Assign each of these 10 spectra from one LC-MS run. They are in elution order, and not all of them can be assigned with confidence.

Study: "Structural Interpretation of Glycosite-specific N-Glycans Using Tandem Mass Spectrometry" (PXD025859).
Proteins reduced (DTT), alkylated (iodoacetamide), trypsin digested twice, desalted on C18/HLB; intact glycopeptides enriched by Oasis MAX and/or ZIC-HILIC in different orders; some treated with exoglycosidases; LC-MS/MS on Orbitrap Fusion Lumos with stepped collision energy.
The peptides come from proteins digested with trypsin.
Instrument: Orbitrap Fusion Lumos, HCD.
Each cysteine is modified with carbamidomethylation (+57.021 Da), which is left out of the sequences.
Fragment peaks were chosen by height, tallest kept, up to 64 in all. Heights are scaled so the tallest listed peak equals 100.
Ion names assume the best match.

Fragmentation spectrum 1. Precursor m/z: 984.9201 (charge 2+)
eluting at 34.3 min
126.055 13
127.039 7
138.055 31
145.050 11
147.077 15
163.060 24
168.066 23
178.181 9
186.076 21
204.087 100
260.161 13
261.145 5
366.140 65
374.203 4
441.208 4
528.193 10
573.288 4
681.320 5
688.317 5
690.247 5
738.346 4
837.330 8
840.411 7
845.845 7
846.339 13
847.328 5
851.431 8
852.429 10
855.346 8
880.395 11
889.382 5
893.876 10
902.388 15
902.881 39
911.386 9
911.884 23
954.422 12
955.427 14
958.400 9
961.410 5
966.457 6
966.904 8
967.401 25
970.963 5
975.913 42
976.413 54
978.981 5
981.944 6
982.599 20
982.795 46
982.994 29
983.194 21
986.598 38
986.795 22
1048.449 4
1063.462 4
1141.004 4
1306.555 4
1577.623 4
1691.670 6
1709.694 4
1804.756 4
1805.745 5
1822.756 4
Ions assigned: y_1 +Q = 147.077 | y_2 +I = 260.161 | y_3 +N = 374.203 | b_6 = 573.288 | b_7 +N[Deamidated] = 688.317 | b_10 +GTD = 961.410 | b_11 +S = 1048.449 | b_18 = 1709.694 | b_19 +I = 1822.756 | b_17-18 = 1577.623 | b_18-18 = 1691.670 | b_19-18 = 1804.756 | b_19-17 = 1805.745 | parent-18^2 = 975.913 | parent-17^2 = 976.413
Peptide candidates:
- ALASETN[Deamidated]GTDSN[Deamidated]GSNSSNIQ: 55%
- ALASETN[Deamidated]GTDSNGSN[Deamidated]SSNIQ: 35%

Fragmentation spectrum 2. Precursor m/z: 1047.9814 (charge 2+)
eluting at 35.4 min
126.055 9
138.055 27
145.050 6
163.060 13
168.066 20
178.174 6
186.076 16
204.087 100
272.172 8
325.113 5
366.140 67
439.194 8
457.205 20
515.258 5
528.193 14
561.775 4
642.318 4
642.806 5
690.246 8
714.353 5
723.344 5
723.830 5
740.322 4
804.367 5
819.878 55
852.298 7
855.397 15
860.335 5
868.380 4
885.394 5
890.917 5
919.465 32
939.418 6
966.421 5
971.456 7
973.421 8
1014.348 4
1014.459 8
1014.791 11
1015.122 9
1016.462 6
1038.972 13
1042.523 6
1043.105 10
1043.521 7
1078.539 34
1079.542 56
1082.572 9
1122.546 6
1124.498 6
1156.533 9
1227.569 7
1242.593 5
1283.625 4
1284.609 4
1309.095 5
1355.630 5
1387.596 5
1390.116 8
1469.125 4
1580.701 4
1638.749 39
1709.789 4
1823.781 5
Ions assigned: y_2 +PR = 272.172 | y_5 +GGE = 515.258 | y_8 +GAA = 714.353 | y_11 +GAE = 971.456 | y_14 +GGA = 1156.533 | y_15 +A = 1227.569 | y_16 +Q = 1355.630 | y_19 +PGE = 1638.749 | y_19^2 = 819.878 | y_20 +A = 1709.789 | y_20^2 = 855.397 | y_21^2 +A = 890.917 | b_6 = 457.205 | b_9 +PGE = 740.322 | b_10 +Q = 868.380 | b_11 +A = 939.418 | b_14 +GGA = 1124.498 | b_20 = 1580.701 | b_23 +GGE = 1823.781 | b_6-18 = 439.194 | parent-18^2 = 1038.972
Peptide candidates:
- GEGAAAPGEQAGGAGAEGAAGGEPR: 90%
Modified residues: none | Precursor error: +5.7 ppm | Matched intensity: 29% | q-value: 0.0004 | Specificity: one end was not made by the enzyme

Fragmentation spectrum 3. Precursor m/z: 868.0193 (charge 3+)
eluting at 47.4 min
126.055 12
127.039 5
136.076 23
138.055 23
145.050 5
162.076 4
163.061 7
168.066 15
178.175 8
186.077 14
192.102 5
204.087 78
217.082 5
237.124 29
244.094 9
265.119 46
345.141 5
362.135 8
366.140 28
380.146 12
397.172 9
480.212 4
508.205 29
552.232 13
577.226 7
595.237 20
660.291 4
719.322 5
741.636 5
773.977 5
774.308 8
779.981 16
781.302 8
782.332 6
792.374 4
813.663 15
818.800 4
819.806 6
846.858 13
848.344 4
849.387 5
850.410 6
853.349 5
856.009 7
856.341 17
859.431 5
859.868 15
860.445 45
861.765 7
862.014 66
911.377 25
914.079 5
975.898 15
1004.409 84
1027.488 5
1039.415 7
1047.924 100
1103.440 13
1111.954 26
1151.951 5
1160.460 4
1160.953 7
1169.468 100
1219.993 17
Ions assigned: y_8 = 1027.488 | y_12^2 = 782.332 | y_13^2 +E = 846.858 | y_14^2 +E = 911.377 | y_15^2 +E = 975.898 | y_16^2 +G = 1004.409 | y_17^2 +S = 1047.924 | y_18^2 +Q = 1111.954 | y_18^3 = 741.636 | y_19^2 +D = 1169.468 | y_19^3 = 779.981 | y_20^2 +T = 1219.993 | y_20^3 = 813.663 | b_2 +YT = 265.119 | b_3 +D = 380.146 | b_4 +Q = 508.205 | b_5 +S = 595.237 | b_7 +GE = 781.302 | y_17-17^2 = 1039.415 | y_18-17^2 = 1103.440 | y_19-18^2 = 1160.460 | y_19-17^2 = 1160.953 | b_3-18 = 362.135 | b_5-18 = 577.226 | a_2 = 237.124 | a_4 = 480.212 | parent-18^3 = 862.014 | internal TD = 217.082 | internal DQ = 244.094 | internal TDQ = 345.141 | imm(Y) = 136.076
Peptide candidates:
- YTDQSGEEEEDYESEEQ[Deamidated]LQHR: 55%
- YTDQSGEEEEDYESEEQLQ[Deamidated]HR: 40%

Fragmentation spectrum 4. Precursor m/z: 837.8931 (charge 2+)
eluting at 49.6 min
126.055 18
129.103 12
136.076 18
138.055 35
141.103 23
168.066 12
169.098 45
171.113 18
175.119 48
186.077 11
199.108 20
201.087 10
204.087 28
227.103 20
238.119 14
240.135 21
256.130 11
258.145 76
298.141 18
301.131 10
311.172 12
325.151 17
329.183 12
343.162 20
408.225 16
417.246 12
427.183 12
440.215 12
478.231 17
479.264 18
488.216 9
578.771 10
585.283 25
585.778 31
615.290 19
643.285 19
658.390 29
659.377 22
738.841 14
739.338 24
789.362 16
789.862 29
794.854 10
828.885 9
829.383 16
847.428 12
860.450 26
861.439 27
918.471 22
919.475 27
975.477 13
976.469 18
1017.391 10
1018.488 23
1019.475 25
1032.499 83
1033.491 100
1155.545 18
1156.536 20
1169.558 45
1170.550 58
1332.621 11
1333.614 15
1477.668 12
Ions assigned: y_1 +R = 175.119 | y_3 +LE = 417.246 | y_5 +LQ = 658.390 | y_7 +SD = 860.450 | y_8 +D = 975.477 | y_9 +G = 1032.499 | y_10 +H = 1169.558 | y_10^2 = 585.283 | y_11 +Y = 1332.621 | y_13^2 +GS = 738.841 | y_14^2 +T = 789.362 | b_2 +PT = 199.108 | b_3 +G = 256.130 | b_4 +S = 343.162 | b_6 +YH = 643.285 | b_10 = 1017.391 | b_3-18 = 238.119 | b_4-18 = 325.151 | b_5-18 = 488.216 | a_2 = 171.113 | a_6 = 615.290 | parent-18^2 = 828.885 | parent-17^2 = 829.383 | imm(Y) = 136.076 | y_13^2 13C = 739.338 | y_14^2 13C = 789.862 | y_11 13C = 1333.614
Peptide candidates:
- PTGSYHGDSDLQLER: 99%
Modified residues: none | Precursor error: +4.2 ppm | Matched intensity: 40% | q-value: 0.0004 | Specificity: one end was not made by the enzyme

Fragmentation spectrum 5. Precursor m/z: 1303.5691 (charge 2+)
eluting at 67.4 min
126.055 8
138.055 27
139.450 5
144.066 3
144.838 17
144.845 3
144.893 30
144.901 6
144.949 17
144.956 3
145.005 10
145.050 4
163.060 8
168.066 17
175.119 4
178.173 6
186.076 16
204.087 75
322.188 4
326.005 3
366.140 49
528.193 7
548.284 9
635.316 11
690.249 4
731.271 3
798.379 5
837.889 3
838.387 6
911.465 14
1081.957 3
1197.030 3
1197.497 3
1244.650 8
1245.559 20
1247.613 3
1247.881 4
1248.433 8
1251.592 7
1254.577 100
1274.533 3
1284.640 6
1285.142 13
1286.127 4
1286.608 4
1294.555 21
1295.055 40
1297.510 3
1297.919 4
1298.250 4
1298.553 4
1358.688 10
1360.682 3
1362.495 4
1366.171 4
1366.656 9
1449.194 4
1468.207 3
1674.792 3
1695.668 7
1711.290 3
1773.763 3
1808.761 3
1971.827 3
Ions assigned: y_1 +R = 175.119 | y_2 +F = 322.188 | y_4 +PE = 548.284 | y_5 +S = 635.316 | y_6 +Y = 798.379 | y_7 +L = 911.465 | y_10 +PHV = 1244.650 | y_11 +N = 1358.688 | y_15 = 1674.792 | y_19^2 = 1081.957 | b_12 = 1248.433 | b_13 +N = 1362.495 | b_16 +PHV = 1695.668 | b_17 +L = 1808.761 | b_18 +Y = 1971.827 | parent-98^2 = 1254.577 | parent-18^2 = 1294.555 | parent-17^2 = 1295.055
Peptide candidates:
- NVTESSS[Phospho]FSGGDNPHVLYSPEFR: 35%
- NVTES[Phospho]SSFSGGDNPHVLYSPEFR: 25%
- NVTESS[Phospho]SFSGGDNPHVLYSPEFR: 25%
- NVT[Phospho]ESSSFSGGDNPHVLYSPEFR: 5%

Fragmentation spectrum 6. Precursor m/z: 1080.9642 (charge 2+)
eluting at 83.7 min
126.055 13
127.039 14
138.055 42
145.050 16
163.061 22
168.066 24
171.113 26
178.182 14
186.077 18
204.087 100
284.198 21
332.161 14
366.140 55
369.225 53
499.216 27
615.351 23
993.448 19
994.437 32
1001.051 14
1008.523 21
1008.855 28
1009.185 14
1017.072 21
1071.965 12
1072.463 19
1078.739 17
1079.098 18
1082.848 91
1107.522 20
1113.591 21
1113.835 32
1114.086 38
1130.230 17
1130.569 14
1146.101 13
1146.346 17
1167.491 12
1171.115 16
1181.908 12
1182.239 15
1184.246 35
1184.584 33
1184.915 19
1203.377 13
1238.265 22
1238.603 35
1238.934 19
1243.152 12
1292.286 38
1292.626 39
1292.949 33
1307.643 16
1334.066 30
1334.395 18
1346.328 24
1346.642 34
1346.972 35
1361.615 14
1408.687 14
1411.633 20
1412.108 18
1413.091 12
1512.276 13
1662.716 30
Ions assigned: no ion series assigned
Peptide candidates: no reliable match

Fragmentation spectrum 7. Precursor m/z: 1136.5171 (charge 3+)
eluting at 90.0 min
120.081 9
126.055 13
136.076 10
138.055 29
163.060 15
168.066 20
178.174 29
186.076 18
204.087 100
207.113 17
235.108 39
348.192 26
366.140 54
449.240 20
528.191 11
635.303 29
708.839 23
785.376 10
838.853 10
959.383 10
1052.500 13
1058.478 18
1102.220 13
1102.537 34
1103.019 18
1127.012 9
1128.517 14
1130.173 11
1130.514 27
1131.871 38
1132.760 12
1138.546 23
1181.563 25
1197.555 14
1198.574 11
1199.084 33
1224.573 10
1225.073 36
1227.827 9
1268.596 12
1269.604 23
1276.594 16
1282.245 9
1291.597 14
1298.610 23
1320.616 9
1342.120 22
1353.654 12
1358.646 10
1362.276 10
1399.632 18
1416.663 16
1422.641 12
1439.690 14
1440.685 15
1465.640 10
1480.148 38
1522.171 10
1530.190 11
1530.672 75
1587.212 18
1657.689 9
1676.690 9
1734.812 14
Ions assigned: no ion series assigned
Peptide candidates: no peptide assigned

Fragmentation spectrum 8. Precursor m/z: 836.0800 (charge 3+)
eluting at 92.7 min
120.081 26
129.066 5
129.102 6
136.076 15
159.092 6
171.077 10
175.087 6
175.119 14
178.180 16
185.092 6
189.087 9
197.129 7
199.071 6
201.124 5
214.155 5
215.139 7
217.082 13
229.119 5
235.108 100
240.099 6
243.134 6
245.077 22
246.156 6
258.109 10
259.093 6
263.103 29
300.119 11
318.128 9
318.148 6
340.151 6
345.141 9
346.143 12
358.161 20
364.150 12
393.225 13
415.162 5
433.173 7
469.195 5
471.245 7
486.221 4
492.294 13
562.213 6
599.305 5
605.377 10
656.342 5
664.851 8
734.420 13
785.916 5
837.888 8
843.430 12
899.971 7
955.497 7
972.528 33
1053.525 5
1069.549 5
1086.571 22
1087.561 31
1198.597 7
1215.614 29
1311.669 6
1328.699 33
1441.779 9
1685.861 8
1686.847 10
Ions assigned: y_1 +R = 175.119 | y_2 +A = 246.156 | y_3 +F = 393.225 | y_4 +V = 492.294 | y_5 +I = 605.377 | y_6 +E = 734.420 | y_8 +HT = 972.528 | y_9 +N = 1086.571 | y_10 +Q[Deamidated] = 1215.614 | y_11 +L = 1328.699 | y_11^2 = 664.851 | y_12 +I = 1441.779 | y_13^2 +E = 785.916 | y_14 +D = 1685.861 | y_14^2 = 843.430 | y_15^2 +I = 899.971 | b_2 +DF = 263.103 | b_3 +T = 364.150 | y_8-17 = 955.497 | y_9-17 = 1069.549 | y_10-17 = 1198.597 | y_10-18^2 = 599.305 | y_11-17 = 1311.669 | y_11-17^2 = 656.342 | b_3-18 = 346.143 | b_4-18 = 433.173 | b_5-18 = 562.213 | a_2 = 235.108 | internal TS-18 = 171.077 | internal TS = 189.087 | internal SE-18 = 199.071 | internal ID-28 = 201.124 | internal EI-28 = 215.139 | internal SE = 217.082 | internal ID = 229.119 | internal EQ-18 = 240.099 | internal EI = 243.134 | internal DE = 245.077 | internal EQ = 258.109 | internal TSE-18 = 300.119 | internal TSE = 318.128 | internal IDE-18 = 340.151 | internal SEQ = 345.141 | internal IDE = 358.161 | internal IDEI = 471.245 | internal EQID = 486.221 | imm(F) = 120.081
Peptide candidates:
- DFTSEQIDEILQ[Deamidated]NHTEIVFAR: 65%
- DFTSEQIDEILQN[Deamidated]HTEIVFAR: 35%

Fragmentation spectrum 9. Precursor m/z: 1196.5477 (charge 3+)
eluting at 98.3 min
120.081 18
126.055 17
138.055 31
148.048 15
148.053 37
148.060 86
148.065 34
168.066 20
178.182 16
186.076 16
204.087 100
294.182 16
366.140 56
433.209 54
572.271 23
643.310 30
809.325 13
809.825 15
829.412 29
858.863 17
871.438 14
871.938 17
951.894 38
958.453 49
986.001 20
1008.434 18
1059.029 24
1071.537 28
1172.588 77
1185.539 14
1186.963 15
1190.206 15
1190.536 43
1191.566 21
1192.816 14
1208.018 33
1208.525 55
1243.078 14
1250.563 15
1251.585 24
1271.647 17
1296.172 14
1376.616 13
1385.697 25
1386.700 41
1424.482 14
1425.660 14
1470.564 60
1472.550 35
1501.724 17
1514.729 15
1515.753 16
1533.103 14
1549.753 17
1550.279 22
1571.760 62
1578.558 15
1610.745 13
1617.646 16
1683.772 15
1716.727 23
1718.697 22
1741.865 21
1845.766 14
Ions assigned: y_2 +FK = 294.182 | y_4 +DY = 572.271 | y_5 +A = 643.310 | y_7 +SV = 829.412 | y_8 +E = 958.453 | y_9 +I = 1071.537 | y_10 +T = 1172.588 | y_11 +V = 1271.647 | y_12 +N = 1385.697 | y_13 +E = 1514.729 | y_14 +G = 1571.760 | y_16 +GL = 1741.865 | y_16^2 = 871.438 | y_19^2 +FVQ[Deamidated] = 1059.029 | b_13 = 1470.564 | b_14 +F = 1617.646 | b_14^2 = 809.325 | b_15 +V = 1716.727 | b_15^2 = 858.863 | b_16 +Q[Deamidated] = 1845.766 | b_17^2 +G = 951.894 | b_18^2 +L = 1008.434 | b_22^2 = 1208.018 | parent-18^3 = 1190.206 | parent-17^3 = 1190.536 | internal FVQ[Deamidated]G = 433.209 | imm(F) = 120.081 | b_14^2 13C = 809.825 | y_16^2 13C = 871.938 | b_22^2 13C = 1208.525 | y_12 13C = 1386.700
Peptide candidates:
- HDSEQDNSDNNTIFVQ[Deamidated]GLGENVTIESVADYFK via the M+1 peak: 90%
Modified residues: deamidation on Q16 | Matched intensity: 53%

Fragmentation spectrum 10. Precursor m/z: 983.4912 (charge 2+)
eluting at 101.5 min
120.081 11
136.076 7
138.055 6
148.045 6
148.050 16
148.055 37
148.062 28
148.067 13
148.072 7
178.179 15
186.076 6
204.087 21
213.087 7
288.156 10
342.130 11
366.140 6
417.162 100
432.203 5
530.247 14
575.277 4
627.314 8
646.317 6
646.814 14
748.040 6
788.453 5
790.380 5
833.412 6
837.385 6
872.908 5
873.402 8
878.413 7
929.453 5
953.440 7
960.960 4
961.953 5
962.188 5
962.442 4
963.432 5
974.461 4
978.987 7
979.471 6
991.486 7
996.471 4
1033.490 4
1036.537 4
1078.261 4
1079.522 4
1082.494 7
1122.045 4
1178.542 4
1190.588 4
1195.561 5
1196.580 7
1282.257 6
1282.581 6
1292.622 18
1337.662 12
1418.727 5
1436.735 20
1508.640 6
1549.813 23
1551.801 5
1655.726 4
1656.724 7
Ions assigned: y_4 = 417.162 | y_5 +I = 530.247 | y_8 +GFV = 833.412 | y_9 +E = 962.442 | y_11 +TD = 1178.542 | b_7 = 788.453 | b_11 = 1190.588 | b_12 +F = 1337.662 | b_13 +V = 1436.735 | b_14 +I = 1549.813 | b_13-18 = 1418.727 | internal PDE = 342.130 | imm(F) = 120.081 | imm(Y) = 136.076
Peptide candidates:
- IVDILYATDEGFVIPDEG: 90%
Modified residues: none | Precursor error: +3.0 ppm | Matched intensity: 36% | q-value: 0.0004 | Specificity: one end was not made by the enzyme